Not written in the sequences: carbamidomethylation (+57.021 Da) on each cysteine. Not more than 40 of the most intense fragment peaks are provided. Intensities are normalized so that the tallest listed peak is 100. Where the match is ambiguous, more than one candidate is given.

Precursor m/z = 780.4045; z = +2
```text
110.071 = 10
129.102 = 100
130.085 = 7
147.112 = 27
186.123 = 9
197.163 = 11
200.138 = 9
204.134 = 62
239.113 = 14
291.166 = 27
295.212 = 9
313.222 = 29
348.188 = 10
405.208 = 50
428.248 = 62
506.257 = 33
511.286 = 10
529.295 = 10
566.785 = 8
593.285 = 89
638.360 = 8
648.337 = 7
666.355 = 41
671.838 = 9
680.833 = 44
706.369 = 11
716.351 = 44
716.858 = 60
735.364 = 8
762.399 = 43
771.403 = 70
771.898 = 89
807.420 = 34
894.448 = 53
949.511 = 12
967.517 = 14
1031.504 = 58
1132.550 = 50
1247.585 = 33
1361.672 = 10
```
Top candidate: KALDTHSTISTGGSGK
Match probability: 99%
Precursor mass error: -0.4 ppm; Share of listed intensity explained: 95%; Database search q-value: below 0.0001; Measured neutral mass: 1558.794 Da; Order taken from the database: none
Matched peaks: {"imm. H": 110.07, "y1-H2O": 129.10, "y1-NH3": 130.09, "y1": 147.11, "y2-H2O": 186.12, "b2": 200.14, "y2": 204.13, "int TH": 239.11, "y3": 291.17, "b3-H2O": 295.21, "b3": 313.22, "y4": 348.19, "y5": 405.21, "b4": 428.25, "y6": 506.26, "b5-H2O": 511.29, "b5": 529.30, "y12++": 566.79, "y7": 593.29, "a6": 638.36, "b6-H2O": 648.34, "b6": 666.36, "y14-H2O++": 671.84, "y14++": 680.83, "y8": 706.37, "y15++": 716.35, "y15++ isotope": 716.86, "b7-H2O": 735.36, "parent-H2O++": 771.40, "parent-NH3++": 771.90, "y9": 807.42, "y10": 894.45, "b9-H2O": 949.51, "b9": 967.52, "y11": 1031.50, "y12": 1132.55, "y13": 1247.59}

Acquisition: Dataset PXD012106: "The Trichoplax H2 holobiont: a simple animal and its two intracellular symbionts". The origin of the sample is Trichoplax sp. H2. Experimental condition: material: whole animals. Proteolysis was carried out with trypsin. Instrument: Q Exactive; fragmentation: HCD.